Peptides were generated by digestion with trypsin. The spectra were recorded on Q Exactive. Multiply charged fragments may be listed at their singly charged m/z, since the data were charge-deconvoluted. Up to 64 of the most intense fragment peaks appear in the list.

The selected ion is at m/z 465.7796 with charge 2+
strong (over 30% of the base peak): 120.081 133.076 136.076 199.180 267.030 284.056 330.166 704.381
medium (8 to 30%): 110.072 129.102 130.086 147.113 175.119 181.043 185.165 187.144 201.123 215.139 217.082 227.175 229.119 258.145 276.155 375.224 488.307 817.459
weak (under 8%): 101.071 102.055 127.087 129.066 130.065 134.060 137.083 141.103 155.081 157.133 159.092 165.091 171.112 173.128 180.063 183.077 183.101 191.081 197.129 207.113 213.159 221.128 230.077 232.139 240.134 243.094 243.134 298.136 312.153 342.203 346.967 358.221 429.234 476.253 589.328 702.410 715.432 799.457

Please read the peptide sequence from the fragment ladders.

Precursor m/z 465.7796, charge 2+, neutral mass 929.545 Da.

We read the y series from the C-terminus, starting from water plus a proton (19.018):
y1 147.113: +128.095 = K
y2 276.155: +129.042 = E
y3 375.224: +99.069 = V
y4 488.307: +113.083 = L/I
y6 704.381: +216.074 = a gap (could be D + T, or E + S, in either order)
y7 817.459: +113.078 = L/I
Final y -> MH+: 113.09 = L/I

Together the steps give LL[gap 216.074]LVEK, with each open stretch written as its mass. Each L may be isoleucine.

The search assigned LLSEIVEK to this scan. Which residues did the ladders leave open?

The gap of 216.074 is SE, calculated 216.075.
Whole peptide: calculated 929.543 Da, measured 929.545.

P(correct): 90%
Could also be: ILSELVEK, 5%
Labelled peaks (top candidate): 199.18 a2, 704.38 y6, 330.17 int(LSE), 147.11 y1, 129.10 y1-H2O, 276.16 y2, 375.22 y3, 817.46 y7, 488.31 y4, 258.15 y2-H2O, 130.09 y1-NH3, 227.18 b2, 102.06 immonium E, 429.23 int(SEIV), 342.20 int(EIV), 799.46 y7-H2O, 312.15 int(LSE-H2O)